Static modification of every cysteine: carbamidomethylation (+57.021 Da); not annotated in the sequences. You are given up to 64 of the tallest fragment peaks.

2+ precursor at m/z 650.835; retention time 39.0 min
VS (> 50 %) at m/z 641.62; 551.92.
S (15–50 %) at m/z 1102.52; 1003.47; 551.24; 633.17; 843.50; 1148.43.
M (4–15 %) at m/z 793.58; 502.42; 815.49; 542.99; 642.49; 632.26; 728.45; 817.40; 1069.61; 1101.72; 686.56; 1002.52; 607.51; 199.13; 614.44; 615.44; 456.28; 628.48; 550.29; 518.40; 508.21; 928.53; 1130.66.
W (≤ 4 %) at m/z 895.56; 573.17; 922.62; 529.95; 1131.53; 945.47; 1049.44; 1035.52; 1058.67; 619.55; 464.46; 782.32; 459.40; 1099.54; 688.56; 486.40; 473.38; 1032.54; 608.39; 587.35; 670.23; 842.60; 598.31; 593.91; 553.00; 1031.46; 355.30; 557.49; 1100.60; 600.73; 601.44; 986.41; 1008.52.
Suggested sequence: VVVCDNGTGFVK[+6.0201]
Confidence: confident
Calculated monoisotopic mass: 1299.6589 Da; Matched intensity: 61%; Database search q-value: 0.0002; Precursor neutral mass: 1299.655 Da
Assignments: 641.62: precursor-H2O(2+), 551.92: y10(2+), 1102.52: y10, 1003.47: y9, 843.50: y8, 1148.43: b11, 502.42: y9(2+), 542.99: y10-H2O(2+), 728.45: y7, 817.40: a8, 199.13: b2, 614.44: y6, 456.28: y4, 573.17: b5, 1049.44: b10, 1032.54: b10-NH3, 670.23: b6-NH3, 1031.46: b10-H2O, 557.49: y5, 601.44: y11(2+), 986.41: y9-NH3

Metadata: In terms of species, the sample is from Mus musculus. Conditions of this sample: strain: TtT/GF; material: cultured cells; silac mix: vehicle (light) and TGFβ (heavy); fraction: fraction 11. The protein sample was treated with trypsin for digestion. Note that the instrument was LTQ Orbitrap. MS2 resolution: low (0.5 m/z tolerance).